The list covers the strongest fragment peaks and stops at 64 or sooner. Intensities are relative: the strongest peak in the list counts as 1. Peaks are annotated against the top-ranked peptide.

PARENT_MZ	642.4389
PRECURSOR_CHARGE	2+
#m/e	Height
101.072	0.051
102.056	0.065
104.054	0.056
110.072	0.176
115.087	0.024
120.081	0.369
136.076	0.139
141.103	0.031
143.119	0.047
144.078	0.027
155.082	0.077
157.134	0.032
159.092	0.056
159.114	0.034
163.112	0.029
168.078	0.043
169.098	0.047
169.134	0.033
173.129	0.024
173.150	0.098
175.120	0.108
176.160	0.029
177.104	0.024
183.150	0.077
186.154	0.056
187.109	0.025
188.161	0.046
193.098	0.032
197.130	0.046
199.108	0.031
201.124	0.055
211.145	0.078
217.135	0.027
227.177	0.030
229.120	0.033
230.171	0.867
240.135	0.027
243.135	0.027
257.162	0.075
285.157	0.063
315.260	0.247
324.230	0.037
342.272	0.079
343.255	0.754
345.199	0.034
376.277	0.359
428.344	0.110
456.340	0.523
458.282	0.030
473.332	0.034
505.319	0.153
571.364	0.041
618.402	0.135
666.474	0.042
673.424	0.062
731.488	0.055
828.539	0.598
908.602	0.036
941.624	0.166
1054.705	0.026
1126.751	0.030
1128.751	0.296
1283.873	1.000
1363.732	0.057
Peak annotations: precursor+ = 1283.87, tag ion = 230.17, b_1+ = 343.26, y_5+ = 828.54, b_2+ = 456.34, y_1+ = 376.28, a_1+ = 315.26, y_6+ = 941.62, y_2+ = 505.32, y_3+ = 618.40, a_2+ = 428.34, imm E = 102.06, y_4+ = 731.49, b_4+ = 666.47, internal LPL = 324.23, b_6+ = 908.60
Ranked matches:
1. [+229.1629]-LLPLLEK[+229.1629] (99%)
Theoretical neutral mass: 1282.8630 Da
Mass error: +0.2 ppm
Share of listed intensity explained: 63%
Backbone bonds with an ion: 6 of 6
Order not fixed by the main ion series: none

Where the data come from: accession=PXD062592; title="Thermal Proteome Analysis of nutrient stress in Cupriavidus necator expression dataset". Material from Cupriavidus necator H16 was analysed. Experimental condition: strain: H16; material: cells. Protein cleavage by trypsin. Spectra were acquired on Q Exactive. Peaks come from MaxQuant's processed lists, in which most multiply charged fragments are given as 1+.